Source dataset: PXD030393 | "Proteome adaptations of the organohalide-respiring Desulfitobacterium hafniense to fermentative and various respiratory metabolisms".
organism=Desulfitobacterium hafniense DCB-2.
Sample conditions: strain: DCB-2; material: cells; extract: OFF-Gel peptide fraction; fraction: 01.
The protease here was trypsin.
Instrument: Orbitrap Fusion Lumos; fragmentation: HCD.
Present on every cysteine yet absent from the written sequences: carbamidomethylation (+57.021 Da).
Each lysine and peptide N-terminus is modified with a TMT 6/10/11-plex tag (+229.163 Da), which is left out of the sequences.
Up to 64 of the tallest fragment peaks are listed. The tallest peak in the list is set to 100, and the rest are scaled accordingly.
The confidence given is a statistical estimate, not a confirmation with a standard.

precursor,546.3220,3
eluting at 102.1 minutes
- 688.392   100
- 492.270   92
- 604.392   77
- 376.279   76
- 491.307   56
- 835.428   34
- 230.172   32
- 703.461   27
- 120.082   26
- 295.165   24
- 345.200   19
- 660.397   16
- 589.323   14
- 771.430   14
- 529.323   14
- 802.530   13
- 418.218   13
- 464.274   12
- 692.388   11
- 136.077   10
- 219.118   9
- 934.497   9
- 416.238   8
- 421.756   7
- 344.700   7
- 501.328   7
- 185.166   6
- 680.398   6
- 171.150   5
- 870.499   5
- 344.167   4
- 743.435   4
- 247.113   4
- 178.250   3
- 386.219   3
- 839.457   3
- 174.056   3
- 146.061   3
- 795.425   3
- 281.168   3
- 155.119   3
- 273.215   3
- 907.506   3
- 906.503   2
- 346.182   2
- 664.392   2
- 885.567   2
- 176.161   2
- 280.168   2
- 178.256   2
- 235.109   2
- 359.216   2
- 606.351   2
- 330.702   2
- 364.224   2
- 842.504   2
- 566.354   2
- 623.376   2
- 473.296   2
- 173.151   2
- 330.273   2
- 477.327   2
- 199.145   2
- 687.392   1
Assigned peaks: 376.28 is y1, 491.31 is y2, 604.39 is y3, 703.46 is y4, 802.53 is y5, 345.20 is b1, 492.27 is b2, 589.32 is b3, 688.39 is b4, 835.43 is b5, 934.50 is b6, 473.30 is y2-H2O, 885.57 is y6-CH4SO, 771.43 is b5-CH4SO, 870.50 is b6-CH4SO, 464.27 is a2, 660.40 is a4, 906.50 is a6, 171.15 is int VV-CO, 199.15 is int VV, 219.12 is int VM[Oxidation]-CO, 247.11 is int VM[Oxidation], 344.17 is int PVM[Oxidation], 346.18 is int VM[Oxidation]V, 120.08 is imm(F), 230.17 is intact tag, 907.51 is a6 M+1
Suggested sequence: DFPVM[Oxidation]VVIDK
ID confidence: very high, 99%
Share of listed intensity explained: 79% | Bond coverage: 9 of 9 | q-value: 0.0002 | Source protein: Hydro-lyase, Fe-S type, tartrate/fumarate subfamily, beta subunit (Dhaf_4396, B8FVJ9) | Position in protein: 160-169 | Residues the ladder does not order: none